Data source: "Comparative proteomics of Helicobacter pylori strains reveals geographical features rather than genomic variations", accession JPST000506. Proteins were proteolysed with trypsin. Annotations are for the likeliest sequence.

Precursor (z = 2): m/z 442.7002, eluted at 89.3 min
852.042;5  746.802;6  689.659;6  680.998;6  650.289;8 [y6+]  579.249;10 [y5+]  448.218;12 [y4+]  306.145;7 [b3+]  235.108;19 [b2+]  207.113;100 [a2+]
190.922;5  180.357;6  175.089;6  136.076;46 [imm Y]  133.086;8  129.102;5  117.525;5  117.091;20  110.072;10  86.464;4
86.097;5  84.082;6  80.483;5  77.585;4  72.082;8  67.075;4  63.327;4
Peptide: AYAMESGR
How sure: probable
Competing matches: none close
Mods: none
Formula: C36H57N11O13S
Monoisotopic mass: 883.3858 Da
Precursor error: +0.1 ppm
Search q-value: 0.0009
Protein match: Ribonuclease Y (rny, O25455)
Location: 467-474
Organism: Helicobacter pylori
Order not shown by the fragments: A1-Y2, E5-R8